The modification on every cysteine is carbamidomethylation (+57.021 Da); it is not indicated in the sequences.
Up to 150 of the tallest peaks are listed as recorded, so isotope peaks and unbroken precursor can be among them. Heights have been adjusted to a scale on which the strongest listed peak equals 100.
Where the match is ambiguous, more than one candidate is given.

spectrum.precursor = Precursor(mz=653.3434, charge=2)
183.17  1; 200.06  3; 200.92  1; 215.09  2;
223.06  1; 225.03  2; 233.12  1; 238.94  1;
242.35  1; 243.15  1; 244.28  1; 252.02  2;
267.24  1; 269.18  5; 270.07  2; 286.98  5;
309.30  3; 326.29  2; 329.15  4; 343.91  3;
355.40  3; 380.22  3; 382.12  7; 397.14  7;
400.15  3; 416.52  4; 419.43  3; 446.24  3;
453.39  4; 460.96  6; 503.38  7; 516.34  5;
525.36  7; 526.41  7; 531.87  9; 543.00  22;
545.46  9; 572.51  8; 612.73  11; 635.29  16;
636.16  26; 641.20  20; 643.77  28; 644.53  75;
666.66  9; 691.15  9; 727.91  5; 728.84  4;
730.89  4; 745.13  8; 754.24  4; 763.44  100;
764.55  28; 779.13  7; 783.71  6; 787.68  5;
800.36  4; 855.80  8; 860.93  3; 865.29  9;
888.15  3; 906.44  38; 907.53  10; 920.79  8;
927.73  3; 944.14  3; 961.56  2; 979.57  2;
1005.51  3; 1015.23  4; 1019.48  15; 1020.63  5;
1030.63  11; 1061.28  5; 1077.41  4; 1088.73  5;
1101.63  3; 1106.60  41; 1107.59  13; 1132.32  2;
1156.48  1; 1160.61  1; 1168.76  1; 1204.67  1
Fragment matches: 763.44 y7, 644.53 parent-H2O²⁺, 1106.60 y10, 906.44 y8, 764.55 y7 13C, 543.00 b5, 1019.48 y9, 1107.59 y10 13C, 907.53 y8 13C, 526.41 b5-NH3, 525.36 b5-H2O, 503.38 y5, 286.98 b3, 269.18 b3-H2O, 1020.63 y9 13C, 446.24 y4, 400.15 b4, 200.06 b2, 961.56 b9
Proposed peptide: AQSLE[+14.0157]PYGTGLR
Estimated confidence: 90%
Mods: methylation on E5
Elemental formula: C57H92N16O19
Precursor mass error: -0.2 ppm
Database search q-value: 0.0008
Source protein: KN motif and ankyrin repeat domain-containing protein 2 (KANK2, Q63ZY3)
Organism: Homo sapiens
Precursor neutral mass: 1304.672 Da
Residues the ladder does not order: A1-Q2, P6-Y7, G10-R12

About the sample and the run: The material is from Homo sapiens. Digestion was done with trypsin. MS2 resolution: low (0.5 m/z tolerance).